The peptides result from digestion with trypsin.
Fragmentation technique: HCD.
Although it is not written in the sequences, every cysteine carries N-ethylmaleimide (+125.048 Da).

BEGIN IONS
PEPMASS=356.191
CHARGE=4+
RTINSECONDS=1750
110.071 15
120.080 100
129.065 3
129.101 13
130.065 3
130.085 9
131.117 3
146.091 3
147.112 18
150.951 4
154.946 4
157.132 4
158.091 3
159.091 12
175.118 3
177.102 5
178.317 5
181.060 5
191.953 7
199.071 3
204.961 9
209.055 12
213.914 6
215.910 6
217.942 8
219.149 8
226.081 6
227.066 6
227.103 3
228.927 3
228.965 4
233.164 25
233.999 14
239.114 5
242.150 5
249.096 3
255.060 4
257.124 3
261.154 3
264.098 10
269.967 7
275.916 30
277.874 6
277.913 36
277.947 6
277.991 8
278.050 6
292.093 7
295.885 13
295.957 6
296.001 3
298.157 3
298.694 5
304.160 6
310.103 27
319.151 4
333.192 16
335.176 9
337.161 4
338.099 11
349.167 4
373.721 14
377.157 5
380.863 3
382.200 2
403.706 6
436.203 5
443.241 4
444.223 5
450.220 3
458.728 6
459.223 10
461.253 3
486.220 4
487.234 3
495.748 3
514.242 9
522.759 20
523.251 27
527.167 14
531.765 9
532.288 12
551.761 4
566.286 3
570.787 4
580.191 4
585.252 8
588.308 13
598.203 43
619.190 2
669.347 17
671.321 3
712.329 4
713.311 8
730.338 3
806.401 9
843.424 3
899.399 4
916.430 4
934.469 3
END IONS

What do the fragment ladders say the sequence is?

Neutral precursor mass: 1420.735 Da, from m/z 356.191 at charge 4+.

y series | from C-terminus | start H2O + H+ (19.018):
y1 147.112: +128.094 = K
y2 333.192: +186.080 = W
y3 461.253: +128.061 = Q
y4 532.288: +71.035 = A
y5 669.347: +137.059 = H
y6 806.401: +137.054 = H
y7 934.469: +128.068 = Q
From the last y ion to the whole peptide (MH+): 487.27 = an unread stretch

From these steps alone: {487.27}QHHAQWK.

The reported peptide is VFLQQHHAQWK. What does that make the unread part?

The gap of 487.27 is VFLQ, calculated 487.279.
Peptide mass: 1420.736 Da (calculated).

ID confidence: 99%
Identified fragments:
ion	m/z
H immonium	110.071
F immonium	120.080
y1-H2O	129.101
y1-NH3	130.085
y1	147.112
W immonium	159.091
a2	219.149
y2	333.192
y5++	335.176
int(HAQ)	337.161
y6++	403.706
y3-H2O	443.241
y3-NH3	444.223
y7-NH3++	459.223
y3	461.253
y8-NH3++	523.251
y8++	531.765
y4	532.288
y9++	588.308
y5	669.347
y6	806.401
y7	934.469